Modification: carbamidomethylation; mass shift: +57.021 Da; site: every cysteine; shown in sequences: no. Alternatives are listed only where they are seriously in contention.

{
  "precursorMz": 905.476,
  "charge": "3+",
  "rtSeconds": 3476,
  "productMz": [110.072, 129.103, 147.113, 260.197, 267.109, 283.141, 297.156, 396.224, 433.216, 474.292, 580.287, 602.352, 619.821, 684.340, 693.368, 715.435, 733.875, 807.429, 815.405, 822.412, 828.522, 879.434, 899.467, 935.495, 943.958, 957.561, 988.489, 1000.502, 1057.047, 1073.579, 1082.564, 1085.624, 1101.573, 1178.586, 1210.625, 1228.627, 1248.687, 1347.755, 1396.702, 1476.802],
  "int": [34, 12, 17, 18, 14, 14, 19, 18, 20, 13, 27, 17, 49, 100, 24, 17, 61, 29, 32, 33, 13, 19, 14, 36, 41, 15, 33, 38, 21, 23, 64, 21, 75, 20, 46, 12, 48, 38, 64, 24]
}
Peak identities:
147.113 y1
260.197 y2
474.292 y4
602.352 y5
715.435 y6
828.522 y7
957.561 y8
1085.624 y9
1248.687 y10
1347.755 y11
1476.802 y12
807.429 y13 2+
988.489 b10
1101.573 b11
619.821 b12 2+
684.340 b13 2+
733.875 b14 2+
815.405 b15 2+
879.434 b16 2+
943.958 b17 2+
1000.502 b18 2+
1057.047 b19 2+
1178.586 b21 2+
129.103 a2
1073.579 a11
899.467 prec-H2O 3+
267.109 int. HE
110.072 immonium H
Putative peptide: GVGRDTLSMAIHEVYQELIQDVLK, probability 0.99
Elemental formula: C119H196N32O38S; Calculated mass: 2713.4109 Da; Explained intensity: 69%; Bonds covered: 14 of 23; Source protein: Differentially expressed in FDCP 6 homolog (DEF6, Q9H4E7); Location: 196-219; Protein's organism: Homo sapiens; Observed mass: 2713.406 Da

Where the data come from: The sample under study is from Homo sapiens. Proteins were proteolysed with trypsin. The technique used to fragment the peptides was HCD.